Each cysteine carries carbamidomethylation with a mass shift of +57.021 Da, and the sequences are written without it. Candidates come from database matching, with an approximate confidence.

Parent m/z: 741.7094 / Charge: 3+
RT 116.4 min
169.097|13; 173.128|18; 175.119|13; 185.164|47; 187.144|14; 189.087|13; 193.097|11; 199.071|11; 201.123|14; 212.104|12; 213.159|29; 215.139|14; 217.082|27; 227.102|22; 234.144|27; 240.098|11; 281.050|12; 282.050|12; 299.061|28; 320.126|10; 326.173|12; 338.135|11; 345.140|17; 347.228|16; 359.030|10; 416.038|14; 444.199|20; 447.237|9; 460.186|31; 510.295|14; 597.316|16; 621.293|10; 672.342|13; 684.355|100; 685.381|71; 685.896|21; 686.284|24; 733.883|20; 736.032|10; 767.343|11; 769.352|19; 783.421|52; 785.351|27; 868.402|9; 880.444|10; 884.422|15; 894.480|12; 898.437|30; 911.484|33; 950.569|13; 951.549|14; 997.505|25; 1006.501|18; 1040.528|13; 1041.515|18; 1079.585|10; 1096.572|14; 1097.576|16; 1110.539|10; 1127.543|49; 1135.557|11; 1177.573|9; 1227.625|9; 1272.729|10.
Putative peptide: LVPNM(+15.99)TPEVVSEQVSSYLSK
Probability: 99%
Modified residues: oxidation on M5 | Chemical formula: C97H159N23O34S | Calculated mass: 2222.1141 Da | Error: -3.5 ppm | Share of listed intensity explained: 59% | Backbone bonds with an ion: 13 of 19 | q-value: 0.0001 | Protein: Cytosolic non-specific dipeptidase (Cndp2, G3I692) | Protein positions: 344-363 | Organism: Cricetulus griseus
Peaks accounted for: 234.144 is y2, 347.228 is y3, 510.295 is y4, 597.316 is y5, 684.355 is y6, 783.421 is y7, 911.484 is y8, 1040.528 is y9, 1127.543 is y10, 213.159 is b2, 672.342 is b6, 898.437 is b8, 997.505 is b9, 1096.572 is b10, 447.237 is y8-H2O^2, 1110.539 is y10-NH3, 185.164 is a2, 736.032 is parent-NH3^3, 173.128 is internal LS-CO, 189.087 is internal SE-CO, 199.071 is internal SE-H2O, 201.123 is internal LS, 212.104 is internal PN, 217.082 is internal SE, 227.102 is internal PE, 320.126 is internal SSY-H2O, 326.173 is internal PEV, 338.135 is internal SSY, 345.140 is internal SEQ, 460.186 is internal PNM(+15.99)T, 686.284 is internal PNM(+15.99)TPE, 1097.576 is b10+i

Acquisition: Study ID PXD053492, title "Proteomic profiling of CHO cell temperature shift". Sample organism: Cricetulus griseus. Conditions of this sample: strain: CHO-K1 (monoclonal antibody producing); material: cells; medium: SFM-II; treatment: temperature shift to 31 °C. Peptides were produced with trypsin as the protease. For these measurements the instrument was Orbitrap Eclipse and fragmentation was done by HCD.